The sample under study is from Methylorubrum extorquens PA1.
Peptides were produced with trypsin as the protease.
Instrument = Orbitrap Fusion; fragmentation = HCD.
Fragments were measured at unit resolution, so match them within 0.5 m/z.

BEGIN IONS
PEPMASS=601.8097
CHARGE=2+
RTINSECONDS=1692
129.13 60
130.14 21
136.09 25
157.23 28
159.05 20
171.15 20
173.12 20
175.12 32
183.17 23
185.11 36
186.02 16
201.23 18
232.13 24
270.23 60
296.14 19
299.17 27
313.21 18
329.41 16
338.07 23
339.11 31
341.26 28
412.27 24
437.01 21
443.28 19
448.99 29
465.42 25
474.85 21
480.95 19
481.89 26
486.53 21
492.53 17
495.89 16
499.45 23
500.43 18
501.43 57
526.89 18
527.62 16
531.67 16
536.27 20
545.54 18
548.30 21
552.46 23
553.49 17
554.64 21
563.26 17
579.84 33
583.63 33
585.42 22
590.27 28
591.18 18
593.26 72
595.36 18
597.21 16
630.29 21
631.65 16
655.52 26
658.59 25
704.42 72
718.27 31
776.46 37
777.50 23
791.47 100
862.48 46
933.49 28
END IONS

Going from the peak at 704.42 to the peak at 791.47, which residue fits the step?
A gap of 87.05 fits serine (S), residue mass 87.03.

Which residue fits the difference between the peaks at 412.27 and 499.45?
Spacing 87.18 -> serine (S), residue mass 87.03.

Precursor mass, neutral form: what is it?
A neutral mass of 1201.605 Da follows from (m/z − 1.00728) × 2.

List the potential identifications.
  GVIAASGVNSDGR (0.99)

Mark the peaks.
y1 +R (175.12); y2 +G (232.13); y5 +NSD (548.30); y7 +GV (704.42); y8 +S (791.47); y9 +A (862.48); y10 +A (933.49); b2 +GV (157.23); b3 +I (270.23); b4 +A (341.26); b5 +A (412.27); b6 +S (499.45); b8 +GV (655.52); a2 (129.13); a4 (313.21); precursor-H2O++ (593.26)